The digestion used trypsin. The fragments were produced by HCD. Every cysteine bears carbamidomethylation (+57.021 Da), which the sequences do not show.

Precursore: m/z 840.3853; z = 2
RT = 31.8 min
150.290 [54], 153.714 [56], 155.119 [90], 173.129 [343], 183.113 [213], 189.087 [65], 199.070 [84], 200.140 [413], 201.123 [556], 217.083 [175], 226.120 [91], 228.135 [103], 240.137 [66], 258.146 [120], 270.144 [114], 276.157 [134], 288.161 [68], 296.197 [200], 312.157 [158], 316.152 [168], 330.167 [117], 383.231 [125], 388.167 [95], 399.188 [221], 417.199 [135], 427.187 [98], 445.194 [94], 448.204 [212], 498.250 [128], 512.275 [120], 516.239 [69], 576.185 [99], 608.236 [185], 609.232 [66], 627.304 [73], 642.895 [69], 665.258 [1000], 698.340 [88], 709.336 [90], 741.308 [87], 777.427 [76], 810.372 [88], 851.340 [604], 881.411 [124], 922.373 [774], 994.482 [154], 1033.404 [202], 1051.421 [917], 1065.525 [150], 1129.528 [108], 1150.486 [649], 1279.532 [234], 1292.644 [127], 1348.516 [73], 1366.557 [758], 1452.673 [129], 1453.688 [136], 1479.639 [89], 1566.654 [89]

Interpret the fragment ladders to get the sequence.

Given a precursor m/z of 840.3853 and a charge of 2+, the neutral mass equals 1678.756 Da.

y series from the C-terminal end, starting value H2O + H+ (19.018):
y2 276.157: +257.139 = possibly E + K, or R + T
y4 448.204: +172.047 = possibly D + G
y5 608.236: +160.032 = C(+57.02)
y6 665.258: +57.022 = G
y7 851.340: +186.082 = W
y8 922.373: +71.033 = A
y9 1051.421: +129.048 = E
y10 1150.486: +99.065 = V
y11 1279.532: +129.046 = E
y12 1366.557: +87.025 = S
y13 1479.639: +113.082 = L/I
y14 1566.654: +87.015 = S
Delta (MH+ - last y): 113.11 = L/I

Putting the steps together: LSLSEVEAWGC[172.047 Da][257.139 Da]. This is not a full sequence. Read L as L or I.

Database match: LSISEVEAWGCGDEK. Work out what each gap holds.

GD accounts for the 172.047 gap (calc. 172.048).
EK accounts for the 257.139 gap (calc. 257.138).
Total: 1678.751 Da calculated, 1678.756 Da from the precursor.

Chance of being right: 99%
Peak labels: 173.129 -> a(2); 183.113 -> b(2)-H2O; 189.087 -> int. SE-CO; 199.070 -> int. SE-H2O; 201.123 -> b(2); 217.083 -> int. SE; 258.146 -> y(2)-H2O; 276.157 -> y(2); 296.197 -> b(3)-H2O; 312.157 -> int. ISE-H2O; 316.152 -> int. SEV; 330.167 -> int. ISE; 383.231 -> b(4)-H2O; 417.199 -> int. SISE; 445.194 -> int. SEVE; 448.204 -> y(4); 512.275 -> b(5)-H2O; 608.236 -> y(5); 665.258 -> y(6); 851.340 -> y(7); 922.373 -> y(8); 1033.404 -> y(9)-H2O; 1051.421 -> y(9); 1150.486 -> y(10); 1279.532 -> y(11); 1366.557 -> y(12); 1479.639 -> y(13); 1566.654 -> y(14)